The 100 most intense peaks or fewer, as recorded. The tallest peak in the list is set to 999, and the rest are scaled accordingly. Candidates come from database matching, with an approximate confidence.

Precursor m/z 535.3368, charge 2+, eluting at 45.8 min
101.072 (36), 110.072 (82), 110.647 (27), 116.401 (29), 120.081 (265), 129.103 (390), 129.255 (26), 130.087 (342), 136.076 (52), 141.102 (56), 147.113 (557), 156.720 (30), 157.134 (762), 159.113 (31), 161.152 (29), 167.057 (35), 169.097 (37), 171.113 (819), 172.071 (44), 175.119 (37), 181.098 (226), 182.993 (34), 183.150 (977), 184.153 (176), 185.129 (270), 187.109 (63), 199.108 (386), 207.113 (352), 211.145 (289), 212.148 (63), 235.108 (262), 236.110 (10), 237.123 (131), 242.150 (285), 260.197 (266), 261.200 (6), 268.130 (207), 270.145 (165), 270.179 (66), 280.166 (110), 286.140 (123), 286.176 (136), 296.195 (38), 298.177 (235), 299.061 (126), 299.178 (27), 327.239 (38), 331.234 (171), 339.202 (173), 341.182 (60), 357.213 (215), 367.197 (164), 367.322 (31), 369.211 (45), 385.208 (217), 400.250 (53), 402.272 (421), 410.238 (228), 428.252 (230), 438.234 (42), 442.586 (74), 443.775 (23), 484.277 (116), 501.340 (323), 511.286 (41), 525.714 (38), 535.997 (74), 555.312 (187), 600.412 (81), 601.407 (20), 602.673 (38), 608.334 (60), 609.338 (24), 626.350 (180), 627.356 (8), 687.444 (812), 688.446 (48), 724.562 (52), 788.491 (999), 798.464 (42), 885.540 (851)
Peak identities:
mz,ion
147.113,y1 +K
260.197,y2 +I
331.234,y3 +A
402.272,y4 +A
501.340,y5 +V
600.412,y6 +V
687.444,y7 +S
788.491,y8 +T
885.540,y9 +P
185.129,b2 +IA
129.103,y1-H2O
130.087,y1-NH3
157.134,a2
141.102,AP-CO internal
159.113,SV-CO internal
169.097,AP internal
171.113,VA internal
181.098,PT-H2O internal
187.109,SV internal
199.108,PT internal
242.150,VAA internal
268.130,PTS-H2O internal
270.145,APT internal
270.179,VVA internal
286.140,PTS internal
286.176,SVV internal
357.213,SVVA internal
385.208,PTSV internal
484.277,PTSVV internal
555.312,PTSVVA internal
261.200,y2 M+1
688.446,y7 M+1
Sequence: IAPTSVVAAIK
How sure: 99%
PTMs: none | Elemental formula: C49H88N12O14 | Calculated monoisotopic mass: 1068.6543 Da | Error: +4.4 ppm | Matched intensity: 65% | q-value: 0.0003 | Neutral mass: 1068.659 Da | Order not fixed by the main ion series: I1-A2

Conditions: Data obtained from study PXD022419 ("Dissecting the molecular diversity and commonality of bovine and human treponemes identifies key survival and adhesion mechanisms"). Experimental condition: material: cell pellet. Digestion: trypsin. For these measurements the instrument was Q Exactive.